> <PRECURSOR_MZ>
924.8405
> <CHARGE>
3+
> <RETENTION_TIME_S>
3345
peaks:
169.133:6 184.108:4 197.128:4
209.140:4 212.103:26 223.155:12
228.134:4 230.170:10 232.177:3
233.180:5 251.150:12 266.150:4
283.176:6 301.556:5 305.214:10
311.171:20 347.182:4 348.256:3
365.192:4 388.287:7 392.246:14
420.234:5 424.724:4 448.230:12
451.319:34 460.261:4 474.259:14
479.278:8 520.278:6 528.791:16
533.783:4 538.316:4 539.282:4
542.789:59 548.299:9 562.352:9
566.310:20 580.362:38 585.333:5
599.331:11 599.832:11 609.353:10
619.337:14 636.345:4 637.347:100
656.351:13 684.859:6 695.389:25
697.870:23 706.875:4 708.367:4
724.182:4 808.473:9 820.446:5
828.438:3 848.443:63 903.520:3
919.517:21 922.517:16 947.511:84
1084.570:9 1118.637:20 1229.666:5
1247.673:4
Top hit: [+304.2071]-SSSAPNVHINTIEPVNIDEK[+304.2071], probability 99%
Modifications: a TMTpro tag on the N-terminus and a TMTpro tag on K20 | Molecular formula: C108[13C]14H200N28[15N]4O40 | Calculated mass: 2771.4951 Da | Share of listed intensity explained: 86% | Bond coverage: 17 of 19 | Source protein: non-specific serine/threonine protein kinase (Braf, A0ABK0LDY4) | Position in protein: 378-397 | Taxon: Rattus norvegicus | Observed mass: 2771.500 Da
Peak annotations:
- y1, 451.319
- y2, 580.362
- y3, 695.389
- y4, 808.473
- y5, 922.517
- y7, 1118.637
- y8, 1247.673
- b1, 392.246
- b2, 479.278
- b3, 566.310
- b4, 637.347
- b6, 848.443
- b7, 947.511
- b8, 1084.570
- b8(2+), 542.789
- b9(2+), 599.331
- b10(2+), 656.351
- b11(2+), 706.875
- y2-H2O, 562.352
- y8-H2O, 1229.666
- b3-H2O, 548.299
- b4-H2O, 619.337
- b8-H2O(2+), 533.783
- b11-H2O(2+), 697.870
- a3, 538.316
- a4, 609.353
- a6, 820.446
- a7, 919.517
- int. PV-CO, 169.133
- int. PN-CO, 184.108
- int. PV, 197.128
- int. PN, 212.103
- int. HI-CO, 223.155
- int. IN, 228.134
- int. HI, 251.150
- int. PNV, 311.171
- int. HIN, 365.192
- int. PNVH, 448.230
- int. PVNID, 539.282
- intact tag, 305.214
- b9(2+) M+1, 599.832

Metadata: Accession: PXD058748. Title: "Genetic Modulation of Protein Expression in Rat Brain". Taxonomy: Rattus norvegicus. Sample details: material: whole brain. Proteins were digested with trypsin. The mass spectrometer used was Orbitrap Fusion, with HCD as the fragmentation method.